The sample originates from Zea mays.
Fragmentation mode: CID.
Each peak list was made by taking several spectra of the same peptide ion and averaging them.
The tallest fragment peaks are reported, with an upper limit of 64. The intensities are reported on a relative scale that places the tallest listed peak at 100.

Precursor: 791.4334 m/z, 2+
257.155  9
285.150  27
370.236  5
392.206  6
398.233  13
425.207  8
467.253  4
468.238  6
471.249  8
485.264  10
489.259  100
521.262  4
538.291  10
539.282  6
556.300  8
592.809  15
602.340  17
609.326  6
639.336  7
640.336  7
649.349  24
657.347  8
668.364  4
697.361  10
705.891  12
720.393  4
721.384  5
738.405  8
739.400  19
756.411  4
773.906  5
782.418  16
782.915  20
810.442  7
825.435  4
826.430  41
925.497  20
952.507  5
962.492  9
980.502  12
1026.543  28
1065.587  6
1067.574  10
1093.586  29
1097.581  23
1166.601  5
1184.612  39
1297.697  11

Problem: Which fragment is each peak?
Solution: 392.206: y4; 489.259: y5; 602.340: y6; 739.400: y7; 826.430: y8; 925.497: y9; 1026.543: y10; 1097.581: y11; 1184.612: y12; 592.809: y12^2+; 1297.697: y13; 649.349: y13^2+; 705.891: y14^2+; 285.150: b3; 398.233: b4; 485.264: b5; 556.300: b6; 657.347: b7; 756.411: b8; 980.502: b10; 1093.586: b11; 471.249: y5-18; 721.384: y7-18; 1166.601: y12-18; 467.253: b5-18; 468.238: b5-17; 538.291: b6-18; 639.336: b7-18; 738.405: b8-18; 825.435: b9-18; 962.492: b10-18; 257.155: a3; 370.236: a4; 952.507: a10; 1065.587: a11; 782.418: precursor-18^2+; 782.915: precursor-17^2+; 425.207: int. TVSH

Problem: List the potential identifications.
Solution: GNILSATVSHIPGTSK
Confidence: confident
Runners-up: none

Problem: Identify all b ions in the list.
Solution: b3, b4, b5, b6, b7, b8, b10 and b11.

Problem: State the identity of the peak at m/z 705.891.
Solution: You are looking at y14^2+ at m/z 705.891, which corresponds to the last 14 residues (ILSATVSHIPGTSK), charge 2+.

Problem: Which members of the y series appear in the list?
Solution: y4, y5, y6, y7, y8, y9, y10, y11, y12, y13 and y14.

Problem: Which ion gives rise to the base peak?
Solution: Assignment for m/z 489.259: y5, i.e. the last 5 residues (PGTSK), charge 1+.